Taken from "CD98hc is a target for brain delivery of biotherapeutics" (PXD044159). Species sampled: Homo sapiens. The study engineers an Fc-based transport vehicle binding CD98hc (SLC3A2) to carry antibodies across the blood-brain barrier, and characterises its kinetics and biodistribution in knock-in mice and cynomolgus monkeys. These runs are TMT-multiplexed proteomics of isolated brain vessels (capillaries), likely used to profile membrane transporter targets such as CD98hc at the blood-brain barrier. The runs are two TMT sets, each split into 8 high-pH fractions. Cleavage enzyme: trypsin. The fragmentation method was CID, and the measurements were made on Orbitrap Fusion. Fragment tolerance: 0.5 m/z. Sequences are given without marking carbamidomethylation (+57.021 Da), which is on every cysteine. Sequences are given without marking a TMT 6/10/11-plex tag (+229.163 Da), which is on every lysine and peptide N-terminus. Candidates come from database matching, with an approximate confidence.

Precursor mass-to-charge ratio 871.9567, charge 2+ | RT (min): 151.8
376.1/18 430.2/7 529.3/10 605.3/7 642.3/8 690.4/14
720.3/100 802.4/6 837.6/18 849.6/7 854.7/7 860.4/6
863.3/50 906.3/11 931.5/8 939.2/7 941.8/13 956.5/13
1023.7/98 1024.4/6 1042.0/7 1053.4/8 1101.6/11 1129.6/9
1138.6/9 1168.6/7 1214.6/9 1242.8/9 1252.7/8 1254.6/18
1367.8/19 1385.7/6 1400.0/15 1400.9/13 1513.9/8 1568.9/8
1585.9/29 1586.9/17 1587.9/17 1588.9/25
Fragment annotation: b_4 at 720.3; y_6 at 1023.7; precursor-H2O++ at 863.3; b_9 at 1367.8; b_8 at 1254.6; y_1 at 376.1; y_5 at 837.6; y_9 at 1400.0; y_4 at 690.4; y_9 isotope at 1400.9; b_5 at 906.3; y_7 at 1138.6; b_6 at 1053.4; y_8 at 1252.7; b_3 at 605.3
First choice: NFNDWFSNIK
P(correct): 90%
Chemical formula: C76[13C]8H121N17[15N]2O21; Theoretical neutral mass: 1741.9194 Da; Mass error: -11.8 ppm; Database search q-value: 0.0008; Protein's organism: Homo sapiens